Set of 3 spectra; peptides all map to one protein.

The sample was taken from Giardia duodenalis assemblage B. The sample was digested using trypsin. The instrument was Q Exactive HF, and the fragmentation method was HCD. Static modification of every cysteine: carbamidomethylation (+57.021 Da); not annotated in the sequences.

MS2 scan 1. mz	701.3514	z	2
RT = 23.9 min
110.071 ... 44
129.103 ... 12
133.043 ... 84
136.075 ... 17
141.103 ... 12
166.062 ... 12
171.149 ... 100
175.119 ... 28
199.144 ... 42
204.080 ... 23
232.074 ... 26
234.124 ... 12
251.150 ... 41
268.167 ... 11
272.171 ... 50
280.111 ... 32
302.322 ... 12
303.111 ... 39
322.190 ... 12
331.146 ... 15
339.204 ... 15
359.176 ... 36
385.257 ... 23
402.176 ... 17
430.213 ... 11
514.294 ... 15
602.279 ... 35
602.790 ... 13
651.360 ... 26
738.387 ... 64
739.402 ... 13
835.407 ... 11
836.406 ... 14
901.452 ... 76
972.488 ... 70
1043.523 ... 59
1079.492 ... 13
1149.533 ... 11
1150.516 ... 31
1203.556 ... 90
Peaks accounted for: 175.119 -> y1+ | 272.171 -> y2+ | 385.257 -> y3+ | 514.294 -> y4+ | 651.360 -> y5+ | 738.387 -> y6+ | 901.452 -> y7+ | 972.488 -> y8+ | 1043.523 -> y9+ | 1203.556 -> y10+ | 602.279 -> y10++ | 199.144 -> b2+ | 359.176 -> b3+ | 430.213 -> b4+ | 171.149 -> a2+ | 204.080 -> CA-CO internal | 232.074 -> CA internal | 303.111 -> CAA internal | 110.071 -> imm(H) | 133.043 -> imm(C(cam)) | 136.075 -> imm(Y)
Suggested sequence: VVCAAYSHELPR
Certainty: 99%

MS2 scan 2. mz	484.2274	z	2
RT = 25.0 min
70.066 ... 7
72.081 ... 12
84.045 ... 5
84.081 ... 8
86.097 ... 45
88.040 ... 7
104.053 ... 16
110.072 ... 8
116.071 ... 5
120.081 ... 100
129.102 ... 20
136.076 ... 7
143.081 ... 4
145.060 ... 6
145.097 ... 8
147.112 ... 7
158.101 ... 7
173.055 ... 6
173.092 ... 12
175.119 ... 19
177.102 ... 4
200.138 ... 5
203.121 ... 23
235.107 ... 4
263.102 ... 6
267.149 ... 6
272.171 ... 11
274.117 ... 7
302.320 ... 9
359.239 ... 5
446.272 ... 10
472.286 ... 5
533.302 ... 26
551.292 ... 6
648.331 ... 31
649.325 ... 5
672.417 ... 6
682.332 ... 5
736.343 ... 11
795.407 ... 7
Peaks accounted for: 175.119 -> y1+ | 359.239 -> y3+ | 446.272 -> y4+ | 533.302 -> y5+ | 648.331 -> y6+ | 795.407 -> y7+ | 173.055 -> b2+ | 88.040 -> a1+ | 145.060 -> a2+ | 235.107 -> FD-CO internal | 263.102 -> FD internal | 86.097 -> imm(L/I) | 120.081 -> imm(F)
Suggested sequence: DGFDSSALR
Certainty: 99%

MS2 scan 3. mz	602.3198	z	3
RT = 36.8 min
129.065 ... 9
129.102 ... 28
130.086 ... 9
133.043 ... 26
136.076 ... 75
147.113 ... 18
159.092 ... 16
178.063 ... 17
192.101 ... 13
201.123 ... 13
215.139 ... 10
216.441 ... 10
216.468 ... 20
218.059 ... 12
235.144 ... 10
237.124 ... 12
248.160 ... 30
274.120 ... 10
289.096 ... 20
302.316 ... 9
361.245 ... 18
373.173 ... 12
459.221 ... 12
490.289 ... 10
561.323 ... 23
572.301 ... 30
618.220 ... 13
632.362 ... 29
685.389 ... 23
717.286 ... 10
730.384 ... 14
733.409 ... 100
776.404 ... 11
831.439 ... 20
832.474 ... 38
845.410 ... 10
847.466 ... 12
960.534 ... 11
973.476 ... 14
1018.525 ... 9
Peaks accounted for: 147.113 -> y1+ | 248.160 -> y2+ | 361.245 -> y3+ | 490.289 -> y4+ | 561.323 -> y5+ | 632.362 -> y6+ | 733.409 -> y7+ | 832.474 -> y8+ | 960.534 -> y9+ | 459.221 -> b4+ | 572.301 -> b5+ | 685.389 -> b6+ | 845.410 -> b7+ | 973.476 -> b8+ | 129.102 -> y1-H2O+ | 130.086 -> y1-NH3+ | 201.123 -> VT internal | 215.139 -> LT internal | 274.120 -> IC internal | 289.096 -> CQ internal | 373.173 -> TAAE internal | 133.043 -> imm(C(cam))
Suggested sequence: TNKDIICQVTAAELTK
Certainty: 99%

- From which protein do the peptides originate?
  LSU ribosomal protein/ L18p/L5e family (QR46_4158, A0A132NPF9).

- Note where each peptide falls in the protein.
  TNKDIICQVTAAELTK (56-71), VVCAAYSHELPR (74-85), DGFDSSALR (194-202).

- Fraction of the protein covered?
  Together they cover 37 out of 297 residues (12%).